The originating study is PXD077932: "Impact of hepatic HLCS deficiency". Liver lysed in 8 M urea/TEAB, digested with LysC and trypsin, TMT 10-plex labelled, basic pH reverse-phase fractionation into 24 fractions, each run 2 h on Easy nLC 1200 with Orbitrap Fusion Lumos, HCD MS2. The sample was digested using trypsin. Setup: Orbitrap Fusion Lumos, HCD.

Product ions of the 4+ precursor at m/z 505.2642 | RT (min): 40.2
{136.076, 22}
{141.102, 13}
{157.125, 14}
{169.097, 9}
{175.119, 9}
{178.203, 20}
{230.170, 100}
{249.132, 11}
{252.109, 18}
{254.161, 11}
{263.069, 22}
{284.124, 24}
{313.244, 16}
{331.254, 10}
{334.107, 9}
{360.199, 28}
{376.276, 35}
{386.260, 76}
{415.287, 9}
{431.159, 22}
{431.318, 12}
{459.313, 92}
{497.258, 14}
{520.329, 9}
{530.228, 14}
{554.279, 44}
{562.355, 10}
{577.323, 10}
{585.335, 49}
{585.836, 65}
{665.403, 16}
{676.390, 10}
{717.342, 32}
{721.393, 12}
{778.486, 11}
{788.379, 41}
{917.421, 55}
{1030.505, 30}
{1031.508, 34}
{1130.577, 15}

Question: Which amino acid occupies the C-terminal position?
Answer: Arginine, symbol R.

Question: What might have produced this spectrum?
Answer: TK(tmt)PADM(ox)VIEAYGHGQR
How sure: 98%

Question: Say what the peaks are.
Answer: 136.076 (immonium Y) | 175.119 (y1+) | 230.170 (cleaved tag) | 249.132 (y4++) | 252.109 (GHG internal) | 284.124 (PAD internal) | 334.107 (ADM(ox) internal) | 360.199 (y3+) | 431.159 (PADM(ox) internal) | 431.318 (a2+) | 459.313 (b2+) | 497.258 (y4+) | 530.228 (PADM(ox)V internal) | 554.279 (y5+) | 717.342 (y6+) | 788.379 (y7+) | 917.421 (y8+) | 1030.505 (y9+) | 1031.508 (y9+ isotope)